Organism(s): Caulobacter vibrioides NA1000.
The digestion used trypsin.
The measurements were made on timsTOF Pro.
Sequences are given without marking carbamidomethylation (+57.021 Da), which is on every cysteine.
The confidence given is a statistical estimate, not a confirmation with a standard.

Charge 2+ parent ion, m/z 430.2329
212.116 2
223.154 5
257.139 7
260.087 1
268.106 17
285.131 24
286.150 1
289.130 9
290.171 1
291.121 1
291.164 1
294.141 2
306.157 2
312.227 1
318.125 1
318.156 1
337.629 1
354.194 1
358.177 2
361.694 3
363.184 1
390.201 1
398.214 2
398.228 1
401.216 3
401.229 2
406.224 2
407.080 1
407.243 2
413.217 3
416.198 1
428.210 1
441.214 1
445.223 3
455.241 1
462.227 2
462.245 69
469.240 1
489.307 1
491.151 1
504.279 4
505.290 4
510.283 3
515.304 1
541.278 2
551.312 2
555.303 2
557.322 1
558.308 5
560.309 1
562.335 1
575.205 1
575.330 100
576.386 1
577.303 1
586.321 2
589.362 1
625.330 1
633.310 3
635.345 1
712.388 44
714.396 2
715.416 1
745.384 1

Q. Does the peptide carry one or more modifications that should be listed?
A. No modification to report.

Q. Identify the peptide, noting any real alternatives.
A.
1. FHIGVMR (prob. 98%)

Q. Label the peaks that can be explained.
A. 306.157 (y2); 462.245 (y4); 575.330 (y5); 712.388 (y6); 285.131 (b2); 398.214 (b3); 455.241 (b4); 289.130 (y2-NH3); 445.223 (y4-NH3); 558.308 (y5-NH3); 257.139 (a2); 401.216 (internal IGVM)

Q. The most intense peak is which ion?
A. The signal at m/z 575.330 is annotated y5: the last 5 residues (IGVMR), charge 1+.